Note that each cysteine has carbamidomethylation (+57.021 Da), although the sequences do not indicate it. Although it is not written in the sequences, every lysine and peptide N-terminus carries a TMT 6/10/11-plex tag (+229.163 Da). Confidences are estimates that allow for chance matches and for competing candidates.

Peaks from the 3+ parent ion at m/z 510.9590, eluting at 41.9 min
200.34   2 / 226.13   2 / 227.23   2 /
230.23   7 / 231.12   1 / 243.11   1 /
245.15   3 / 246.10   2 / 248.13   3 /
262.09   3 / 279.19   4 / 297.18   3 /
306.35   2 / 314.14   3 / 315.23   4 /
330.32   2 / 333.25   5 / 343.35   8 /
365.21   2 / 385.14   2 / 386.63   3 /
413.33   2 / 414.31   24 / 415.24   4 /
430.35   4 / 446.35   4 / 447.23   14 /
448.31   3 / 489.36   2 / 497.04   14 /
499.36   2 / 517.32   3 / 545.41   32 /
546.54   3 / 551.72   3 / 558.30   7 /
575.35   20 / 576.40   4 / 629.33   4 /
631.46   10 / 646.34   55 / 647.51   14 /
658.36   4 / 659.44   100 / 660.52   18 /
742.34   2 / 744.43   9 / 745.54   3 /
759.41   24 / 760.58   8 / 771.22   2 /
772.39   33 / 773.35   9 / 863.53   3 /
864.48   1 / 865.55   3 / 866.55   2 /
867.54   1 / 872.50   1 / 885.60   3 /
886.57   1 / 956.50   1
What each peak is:
245.15  y2-NH3
262.09  y2
333.25  y3
343.35  b1
414.31  b2
415.24  b2 M+1
447.23  y4
448.31  y4 M+1
517.32  a3
545.41  b3
546.54  b3 M+1
558.30  y5-NH3
575.35  y5
576.40  y5 M+1
629.33  y6-NH3
631.46  a4
646.34  y6
647.51  y6 M+1
659.44  b4
660.52  b4 M+1
744.43  a5
759.41  y7
760.58  y7 M+1
772.39  b5
773.35  b5 M+1
872.50  y8
885.60  b6
886.57  b6 M+1
Top candidate: LAMNILAQNASR, probability 99%
Elemental formula: C62[13C]4H116N19[15N]O19S
Calculated monoisotopic mass: 1529.8551 Da
Error: +0.1 ppm
Backbone bonds with an ion: 10 of 11
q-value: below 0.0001
Observed mass: 1529.855 Da

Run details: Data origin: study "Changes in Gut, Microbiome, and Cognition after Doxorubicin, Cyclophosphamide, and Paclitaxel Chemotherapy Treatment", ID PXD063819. The sample originates from Mus musculus. Enzyme: trypsin. Recorded on Orbitrap Eclipse. Fragment m/z values are accurate only to about 0.5.